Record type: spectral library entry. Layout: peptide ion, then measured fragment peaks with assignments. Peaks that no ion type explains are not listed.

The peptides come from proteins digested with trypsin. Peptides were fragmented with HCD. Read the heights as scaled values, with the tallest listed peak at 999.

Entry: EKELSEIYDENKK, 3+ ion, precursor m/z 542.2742
199.071 (I=98) = int SE-H2O
201.125 (I=180) = int LS
217.082 (I=152) = int SE
240.135 (I=210) = b2-H2O
245.076 (I=89) = int DE
258.147 (I=119) = b2
275.209 (I=100) = y2
317.162 (I=91) = y5 2+
330.167 (I=74) = int ELS
369.179 (I=104) = b3-H2O
387.190 (I=94) = b3
398.696 (I=391) = y6 2+
482.260 (I=204) = b4-H2O
483.245 (I=89) = b4-NH3
518.296 (I=210) = y4
536.271 (I=144) = p-H2O 3+
536.604 (I=159) = p-NH3 3+
569.298 (I=80) = b5-H2O
616.290 (I=96) = y5-NH3
633.324 (I=605) = y5
698.336 (I=327) = b6-H2O
716.343 (I=204) = b6
778.368 (I=128) = y6-H2O
779.360 (I=84) = y6-NH3
796.384 (I=999) = y6
811.423 (I=152) = b7-H2O
909.471 (I=179) = y7
Reliability: confident, 99%

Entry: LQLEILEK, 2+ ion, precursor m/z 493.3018
129.102 (I=999) = y1-H2O
130.087 (I=451) = y1-NH3
147.113 (I=809) = y1
225.125 (I=331) = b2-NH3
242.151 (I=772) = b2
258.145 (I=329) = y2-H2O
276.156 (I=309) = y2
356.218 (I=286) = int LEI
389.238 (I=287) = y3
631.373 (I=329) = y5
744.452 (I=822) = y6
855.485 (I=328) = y7-NH3
Reliability: confident, 98%

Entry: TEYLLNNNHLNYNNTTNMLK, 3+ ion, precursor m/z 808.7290
203.103 (I=859) = a2
231.098 (I=999) = b2
260.197 (I=315) = y2
376.148 (I=43) = b3-H2O
391.240 (I=74) = y3
394.162 (I=328) = b3
507.244 (I=68) = b4
821.403 (I=68) = y7
894.411 (I=97) = y15-NH3 2+
902.924 (I=176) = y15 2+
935.459 (I=101) = y8
950.949 (I=90) = y16-NH3 2+
959.474 (I=294) = y16 2+
1007.490 (I=49) = y17-NH3 2+
1016.012 (I=124) = y17 2+
1097.553 (I=209) = y18 2+
1098.531 (I=310) = y9
1212.580 (I=205) = b10
1325.644 (I=163) = y11
Reliability: confident, 99%

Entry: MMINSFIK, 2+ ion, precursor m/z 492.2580
104.053 (I=764) = imm. M
120.081 (I=999) = imm. F
129.103 (I=304) = y1-H2O
130.086 (I=237) = y1-NH3
147.113 (I=367) = y1
235.093 (I=584) = a2
242.188 (I=51) = y2-H2O
260.198 (I=128) = y2
263.089 (I=211) = b2
297.156 (I=69) = int INS-H2O
315.167 (I=108) = int INS
349.152 (I=147) = int NSF
407.267 (I=102) = y3
446.211 (I=48) = int MINS
462.238 (I=132) = int INSF
494.301 (I=148) = y4
608.341 (I=307) = y5
721.423 (I=686) = y6
852.468 (I=369) = y7
Reliability: confident, 99%

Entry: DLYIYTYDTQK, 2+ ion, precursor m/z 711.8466
201.124 (I=999) = a2
229.119 (I=555) = b2
258.145 (I=170) = y2-NH3
275.171 (I=83) = y2
376.220 (I=183) = y3
392.185 (I=432) = b3
491.249 (I=149) = y4
654.315 (I=216) = y5
668.319 (I=90) = b5
755.359 (I=281) = y6
900.411 (I=94) = y7-H2O
918.427 (I=731) = y7
1031.516 (I=409) = y8
1194.551 (I=139) = y9
Reliability: confident, 99%